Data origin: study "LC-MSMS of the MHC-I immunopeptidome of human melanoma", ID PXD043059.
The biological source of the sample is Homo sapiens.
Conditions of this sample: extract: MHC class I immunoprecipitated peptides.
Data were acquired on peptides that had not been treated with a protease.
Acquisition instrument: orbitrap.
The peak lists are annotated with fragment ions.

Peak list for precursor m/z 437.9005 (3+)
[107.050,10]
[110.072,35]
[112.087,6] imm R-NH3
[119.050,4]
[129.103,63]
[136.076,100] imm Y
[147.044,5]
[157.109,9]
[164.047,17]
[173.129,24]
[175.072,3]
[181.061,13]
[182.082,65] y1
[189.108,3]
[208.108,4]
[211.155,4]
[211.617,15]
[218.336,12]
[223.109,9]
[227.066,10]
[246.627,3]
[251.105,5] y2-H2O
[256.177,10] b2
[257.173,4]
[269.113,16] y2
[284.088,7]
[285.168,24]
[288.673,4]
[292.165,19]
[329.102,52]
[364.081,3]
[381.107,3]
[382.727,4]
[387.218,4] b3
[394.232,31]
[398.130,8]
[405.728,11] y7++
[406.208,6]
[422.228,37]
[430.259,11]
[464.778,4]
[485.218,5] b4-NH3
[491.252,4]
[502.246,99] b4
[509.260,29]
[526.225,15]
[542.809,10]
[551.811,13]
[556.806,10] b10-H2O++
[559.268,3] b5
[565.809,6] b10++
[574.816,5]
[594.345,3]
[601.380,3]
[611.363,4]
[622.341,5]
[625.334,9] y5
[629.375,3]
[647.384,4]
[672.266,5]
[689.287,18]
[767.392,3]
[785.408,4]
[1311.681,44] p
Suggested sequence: RVMDGKRISSY (very strong, 99%)
Monoisotopic mass: 1310.6765 Da | Bonds covered: 7 of 10 | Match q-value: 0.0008 | Organism: Homo sapiens